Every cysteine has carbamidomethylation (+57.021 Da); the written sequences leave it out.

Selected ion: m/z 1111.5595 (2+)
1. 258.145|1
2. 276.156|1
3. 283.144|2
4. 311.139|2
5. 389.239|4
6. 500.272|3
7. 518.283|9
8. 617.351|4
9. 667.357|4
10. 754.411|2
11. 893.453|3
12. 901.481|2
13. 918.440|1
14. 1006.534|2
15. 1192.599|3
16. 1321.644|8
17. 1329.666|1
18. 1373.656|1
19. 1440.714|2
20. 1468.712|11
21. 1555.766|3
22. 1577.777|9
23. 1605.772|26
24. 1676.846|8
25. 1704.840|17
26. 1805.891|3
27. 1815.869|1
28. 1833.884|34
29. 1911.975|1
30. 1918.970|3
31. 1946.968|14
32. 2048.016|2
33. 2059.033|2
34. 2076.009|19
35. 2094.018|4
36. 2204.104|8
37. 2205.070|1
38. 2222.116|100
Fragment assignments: 258.145 y2-H2O | 276.156 y2 | 283.144 a2 | 311.139 b2 | 389.239 y3 | 500.272 y4-H2O | 518.283 y4 | 617.351 y5 | 667.357 b5 | 754.411 y6 | 893.453 b7 | 901.481 y7 | 1006.534 b8 | 1192.599 b10 | 1321.644 b11 | 1329.666 y11 | 1440.714 y12-H2O | 1468.712 b12 | 1555.766 y13 | 1577.777 a13 | 1605.772 b13 | 1676.846 a14 | 1704.840 b14 | 1805.891 a15 | 1815.869 b15-H2O | 1833.884 b15 | 1911.975 y16 | 1918.970 a16 | 1946.968 b16 | 2048.016 a17 | 2076.009 b17 | 2222.116 p
Candidate: YFLSRPEIGEEFHVELEK
Conf.: 99%
PTMs: none | Chemical formula: C103H152N24O31 | Share of listed intensity explained: 94% | Bond coverage: 12 of 17 | Species: Sordaria macrospora | Observed mass: 2221.104 Da | Stretches of unproven order: Y1-F2, L3-R5, P6-E7, G9-E10

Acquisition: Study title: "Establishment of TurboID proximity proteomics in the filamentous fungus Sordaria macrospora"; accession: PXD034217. Organism of origin: Sordaria macrospora. Mycelium ground in liquid nitrogen, lysed, SDS-denatured; biotinylated proteins enriched on Strep-Tactin Sepharose, short SDS-PAGE, in-gel trypsin digest, C18 StageTips; nanoLC C18 50 cm, Q Exactive HF, HCD, label-free quantification (MaxQuant). Conditions of this sample: material: mycelium; medium: Sordaria Westergaard's medium with 50 nM biotin and 40 mg/L arginine; time: 4 days growth; treatment: biotin boost 10 µM, 30 min; extract: biotin affinity purification (Strep-Tactin). Proteins were cut into peptides with trypsin. Note that the instrument was Q Exactive HF. Processing: isotope clusters collapsed and converted to charge 1; other peaks left as measured.